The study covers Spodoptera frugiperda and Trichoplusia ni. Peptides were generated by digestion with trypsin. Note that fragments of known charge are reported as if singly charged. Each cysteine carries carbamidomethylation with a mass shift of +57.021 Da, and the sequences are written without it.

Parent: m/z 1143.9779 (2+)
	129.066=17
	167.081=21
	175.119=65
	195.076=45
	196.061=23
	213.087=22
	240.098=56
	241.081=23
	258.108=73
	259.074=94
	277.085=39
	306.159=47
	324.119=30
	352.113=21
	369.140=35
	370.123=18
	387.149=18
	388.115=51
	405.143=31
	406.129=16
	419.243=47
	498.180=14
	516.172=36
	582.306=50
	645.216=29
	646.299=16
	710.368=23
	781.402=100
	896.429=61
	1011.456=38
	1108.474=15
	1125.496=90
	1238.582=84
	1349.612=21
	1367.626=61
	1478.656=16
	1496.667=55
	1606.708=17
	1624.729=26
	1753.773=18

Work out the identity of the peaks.
  175.119 y1
  213.087 b2-CH4SO
  240.098 internal-EQ-H2O
  258.108 internal-EQ
  259.074 b2-H2O
  277.085 b2
  306.159 y2
  369.140 internal-EQE-H2O
  387.149 internal-EQE
  388.115 b3-H2O
  405.143 internal-M[+15.9949]EQ
  406.129 b3
  419.243 y3
  516.172 b4-H2O
  582.306 y4
  645.216 b5-H2O
  710.368 y5
  781.402 y6
  896.429 y7
  1011.456 y8
  1108.474 y9-NH3
  1125.496 y9
  1238.582 y10
  1349.612 y11-H2O
  1367.626 y11
  1478.656 y12-H2O
  1496.667 y12
  1606.708 y13-H2O
  1624.729 y13
  1753.773 y14

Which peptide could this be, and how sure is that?
EM[+15.9949]EQEQEELNDDAQYLMR (prob. 0.99)

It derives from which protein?
Beta-catenin-like protein 1 (SFRICE_000404, A0A2H1WDF2, Spodoptera frugiperda), residues 468 to 485; number of other genes with the same peptide: 1.

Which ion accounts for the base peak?
That peak, m/z 781.402, is y6: the last 6 residues (AQYLMR), charge 1+.